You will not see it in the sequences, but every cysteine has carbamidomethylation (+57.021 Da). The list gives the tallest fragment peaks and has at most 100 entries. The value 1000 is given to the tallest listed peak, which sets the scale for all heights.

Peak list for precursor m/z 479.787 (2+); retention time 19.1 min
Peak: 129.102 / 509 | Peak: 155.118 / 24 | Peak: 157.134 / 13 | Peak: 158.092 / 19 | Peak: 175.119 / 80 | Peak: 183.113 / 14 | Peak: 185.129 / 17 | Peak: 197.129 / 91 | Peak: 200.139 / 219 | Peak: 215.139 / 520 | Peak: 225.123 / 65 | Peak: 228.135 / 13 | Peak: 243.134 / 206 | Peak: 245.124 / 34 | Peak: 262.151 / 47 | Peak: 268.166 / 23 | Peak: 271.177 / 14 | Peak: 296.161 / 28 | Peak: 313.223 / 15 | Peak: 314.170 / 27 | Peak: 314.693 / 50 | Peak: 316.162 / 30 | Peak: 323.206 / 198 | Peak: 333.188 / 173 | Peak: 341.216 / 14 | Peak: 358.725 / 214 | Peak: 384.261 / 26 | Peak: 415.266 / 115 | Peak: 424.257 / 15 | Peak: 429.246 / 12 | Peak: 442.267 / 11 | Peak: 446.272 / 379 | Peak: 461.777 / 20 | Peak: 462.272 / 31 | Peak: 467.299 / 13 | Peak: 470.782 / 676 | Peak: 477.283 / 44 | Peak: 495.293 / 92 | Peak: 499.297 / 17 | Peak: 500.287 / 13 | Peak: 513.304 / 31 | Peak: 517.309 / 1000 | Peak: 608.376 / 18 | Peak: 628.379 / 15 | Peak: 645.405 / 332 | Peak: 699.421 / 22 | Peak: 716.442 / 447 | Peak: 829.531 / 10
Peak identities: LA-CO internal 157.134; y1-NH3 158.092; y1 175.119; LA internal 185.129; AK internal 200.139; a2 215.139; b2-H2O 225.123; b2 243.134; y2-NH3 245.124; y2 262.151; AKA internal 271.177; b3-H2O 296.161; LAK internal 313.223; b3 314.170; y6-NH3²⁺ 314.693; y3-NH3 316.162; y6²⁺ 323.206; y3 333.188; y7²⁺ 358.725; LAKA internal 384.261; y8²⁺ 415.266; b4-H2O 424.257; y4-NH3 429.246; b4 442.267; y4 446.272; precursor-H2O²⁺ 470.782; b5-H2O 495.293; y5-H2O 499.297; y5-NH3 500.287; b5 513.304; y5 517.309; b6-H2O 608.376; y6-NH3 628.379; y6 645.405; y7-NH3 699.421; y7 716.442; y8 829.531
Candidate: ELAKALASR (firm, 99%)
PTMs: none
Elemental formula: C41H75N13O13
Neutral mass: 957.559 Da
Residues the ladder does not order: none

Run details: Experimental condition: run type: standard. The fragments were produced by HCD. The sample consists of synthetic peptides.